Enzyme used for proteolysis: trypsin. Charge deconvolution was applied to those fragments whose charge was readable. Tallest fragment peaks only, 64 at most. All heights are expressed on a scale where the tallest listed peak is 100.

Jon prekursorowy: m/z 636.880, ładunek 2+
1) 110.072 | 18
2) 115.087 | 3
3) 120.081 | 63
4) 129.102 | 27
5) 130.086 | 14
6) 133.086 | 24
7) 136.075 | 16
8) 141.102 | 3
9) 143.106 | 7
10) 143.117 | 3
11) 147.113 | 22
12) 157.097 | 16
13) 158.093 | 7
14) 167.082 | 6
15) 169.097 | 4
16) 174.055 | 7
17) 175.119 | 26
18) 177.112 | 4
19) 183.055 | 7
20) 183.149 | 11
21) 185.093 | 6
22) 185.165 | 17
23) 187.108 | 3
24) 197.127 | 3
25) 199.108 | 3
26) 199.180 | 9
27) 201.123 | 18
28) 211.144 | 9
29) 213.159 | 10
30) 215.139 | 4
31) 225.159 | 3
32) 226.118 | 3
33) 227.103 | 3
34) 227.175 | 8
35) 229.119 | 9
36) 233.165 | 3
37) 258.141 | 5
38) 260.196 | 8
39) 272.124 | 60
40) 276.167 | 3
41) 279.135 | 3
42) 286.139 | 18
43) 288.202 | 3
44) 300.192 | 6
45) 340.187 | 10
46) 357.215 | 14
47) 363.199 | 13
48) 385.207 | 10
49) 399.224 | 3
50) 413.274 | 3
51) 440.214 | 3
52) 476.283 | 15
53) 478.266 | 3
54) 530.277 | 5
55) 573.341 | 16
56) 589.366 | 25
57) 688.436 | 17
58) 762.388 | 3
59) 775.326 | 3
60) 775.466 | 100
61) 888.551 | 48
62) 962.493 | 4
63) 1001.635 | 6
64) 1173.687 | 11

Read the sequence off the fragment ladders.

The 2+ precursor at m/z 636.880 corresponds to a neutral mass of 1271.745 Da.

y series from the C-terminal end, starting value H2O + H+ (19.018):
y1 175.119: +156.101 = R
y2 276.167: +101.048 = T
y3 363.199: +87.032 = S
y4 476.283: +113.084 = L/I
y5 589.366: +113.083 = L/I
y6 688.436: +99.070 = V
y7 775.466: +87.030 = S
y8 888.551: +113.085 = L/I
y9 1001.635: +113.084 = L/I
y11 1173.687: +172.052 = a gap that could be D + G
MH+ - last y ion: 99.07 = V

b ions, from the N-terminus, starting at a proton (1.007):
b 157.097: +156.090 = a gap that could be R, or G + V
b 272.124: +115.027 = D
b 385.207: +113.083 = L/I

Between the cleavages of b 157.097 and y 1173.687, by the precursor mass: 57.02 = G

The peptide matched here is VGDLLSVLLSTR; its mass is calculated as 1271.745 Da. The ladders do not distinguish L from I.

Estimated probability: 99%
Peak assignments: y7 (775.466), b3 (272.124), y8 (888.551), a2 (129.102), y1 (175.119), y5 (589.366), GDL internal (286.139), LS internal (201.123), y6 (688.436), VL-CO internal (185.165), b2 (157.097), y4 (476.283), a4 (357.215), y3 (363.199), y11 (1173.687), VL internal (213.159), b4 (385.207), LL-CO internal (199.180), DL internal (229.119), LL internal (227.175), y1-NH3 (158.093), LSV internal (300.192), y9 (1001.635), SV-H2O internal (169.097), GDLL internal (399.224), y2 (276.167), SV internal (187.108), LLSV internal (413.274)